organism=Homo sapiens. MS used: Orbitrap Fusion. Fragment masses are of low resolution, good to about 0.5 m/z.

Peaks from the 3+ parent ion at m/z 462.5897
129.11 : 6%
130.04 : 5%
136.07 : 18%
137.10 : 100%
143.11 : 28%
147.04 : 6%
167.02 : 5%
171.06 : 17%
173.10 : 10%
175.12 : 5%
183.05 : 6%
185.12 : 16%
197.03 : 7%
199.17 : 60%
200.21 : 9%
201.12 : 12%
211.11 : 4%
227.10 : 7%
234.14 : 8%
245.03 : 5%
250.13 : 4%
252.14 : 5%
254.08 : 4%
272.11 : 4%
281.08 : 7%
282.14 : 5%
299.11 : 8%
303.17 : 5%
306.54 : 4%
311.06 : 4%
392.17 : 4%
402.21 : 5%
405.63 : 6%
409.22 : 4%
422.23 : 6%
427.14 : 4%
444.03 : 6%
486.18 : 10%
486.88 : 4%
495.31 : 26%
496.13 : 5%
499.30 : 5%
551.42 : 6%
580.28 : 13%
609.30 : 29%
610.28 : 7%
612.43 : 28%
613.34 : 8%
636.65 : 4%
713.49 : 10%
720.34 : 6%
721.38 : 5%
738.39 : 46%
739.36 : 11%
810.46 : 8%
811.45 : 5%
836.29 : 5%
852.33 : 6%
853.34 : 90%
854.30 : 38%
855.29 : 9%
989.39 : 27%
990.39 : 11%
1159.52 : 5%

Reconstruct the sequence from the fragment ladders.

Given a precursor m/z of 462.5897 and a charge of 3+, the neutral mass equals 1384.747 Da.

The y ladder begins at 19.018 (water plus a proton) and is read from the C-terminus:
y? 185.12: +166.10 = residues not identified by this step
y? 299.11: +113.99 = N
y? 609.30: +310.19 = a gap that may be F + Y, or M(+15.99) + Y (this step gives no order)
y? 738.39: +129.09 = E
y? 853.34: +114.95 = D
y? 989.39: +136.05 = residues not identified by this step
y? 1159.52: +170.13 = a gap that may be A + V, or G + L/I (this step gives no order)
Mass difference, last y ion to MH+: 226.23 = a gap that may be E + P, or L/I + L/I (this step gives no order)

Result: [226.23][170.13][136.05]DE[310.19]N[166.10], incomplete where a mass is shown.

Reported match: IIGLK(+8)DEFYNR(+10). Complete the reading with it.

The gap of 226.23 is II, calculated 226.168.
The gap of 170.13 is GL, calculated 170.106.
The gap of 136.05 is K(+8), calculated 136.109.
The gap of 310.19 is FY, calculated 310.132.
The gap of 166.10 is R(+10), calculated 166.109.
Total: 1384.747 Da calculated, 1384.747 Da from the precursor.

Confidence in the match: 99%
Fragment matches: 136.07 is imm(Y); 185.12 is y1; 199.17 is a2; 227.10 is b2; 299.11 is y2; 427.14 is y6^2; 486.18 is y7-H2O^2; 495.31 is y7^2; 580.28 is y9^2; 609.30 is y4; 610.28 is y4 isotope; 720.34 is y5-H2O; 738.39 is y5; 739.36 is y5 isotope; 836.29 is y6-NH3; 853.34 is y6; 854.30 is y6 isotope; 989.39 is y7; 990.39 is y7 isotope; 1159.52 is y9